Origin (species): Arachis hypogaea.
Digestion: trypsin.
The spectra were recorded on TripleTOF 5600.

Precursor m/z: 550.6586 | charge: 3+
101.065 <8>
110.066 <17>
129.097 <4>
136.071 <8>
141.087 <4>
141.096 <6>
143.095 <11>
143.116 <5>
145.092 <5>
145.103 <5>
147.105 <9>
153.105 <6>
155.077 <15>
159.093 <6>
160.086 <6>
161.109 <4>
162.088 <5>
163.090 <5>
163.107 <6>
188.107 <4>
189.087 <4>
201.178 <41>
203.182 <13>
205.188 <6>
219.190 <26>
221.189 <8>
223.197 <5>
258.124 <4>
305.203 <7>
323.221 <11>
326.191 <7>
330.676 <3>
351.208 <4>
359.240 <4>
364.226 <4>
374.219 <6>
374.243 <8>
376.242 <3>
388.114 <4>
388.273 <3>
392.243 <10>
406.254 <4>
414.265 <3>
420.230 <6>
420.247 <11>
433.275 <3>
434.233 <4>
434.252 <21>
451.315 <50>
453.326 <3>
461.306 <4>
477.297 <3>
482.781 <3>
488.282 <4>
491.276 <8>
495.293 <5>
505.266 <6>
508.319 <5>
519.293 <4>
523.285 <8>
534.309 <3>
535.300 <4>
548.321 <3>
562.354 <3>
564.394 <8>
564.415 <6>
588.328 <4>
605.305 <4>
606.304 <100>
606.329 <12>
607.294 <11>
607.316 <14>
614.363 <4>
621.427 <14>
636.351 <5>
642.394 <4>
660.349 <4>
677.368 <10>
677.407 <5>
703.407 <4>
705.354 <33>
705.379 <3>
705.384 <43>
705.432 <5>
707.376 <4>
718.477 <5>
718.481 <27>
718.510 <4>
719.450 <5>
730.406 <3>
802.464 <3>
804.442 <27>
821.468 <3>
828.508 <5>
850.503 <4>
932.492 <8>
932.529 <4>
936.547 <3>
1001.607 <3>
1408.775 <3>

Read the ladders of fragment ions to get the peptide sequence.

A neutral mass of 1648.954 Da follows from the precursor at m/z 550.6586 with charge 3+.

The y ions, taken from the C-terminus, build up from water plus a proton (19.018):
y1 451.315: +432.297 = K(+304.21)
y2 564.394: +113.079 = L/I
y3 621.427: +57.033 = G
y4 718.477: +97.050 = P
The gap from the last y ion to the whole peptide (MH+) is 931.48, which corresponds to residues left unassigned

Start at 1.007 (a proton) and follow the b series from the N-terminus:
b1 434.252: +433.245 = E with the terminal +304.21
b2 491.276: +57.024 = G
b3 606.304: +115.028 = D
b4 705.379: +99.075 = V
b5 804.442: +99.063 = V
b6 932.492: +128.050 = Q

Answer: the peptide is [iTRAQ8plex]-EGDVVQPGIK[iTRAQ8plex], with calculated mass 1648.961 Da. The mass differences alone cannot distinguish L from I.

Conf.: high
Explained peaks: 406.254 a1; 434.252 b1; 451.315 y1; 491.276 b2; 564.394 y2; 606.304 b3; 621.427 y3; 705.379 b4; 718.477 y4; 804.442 b5; 932.492 b6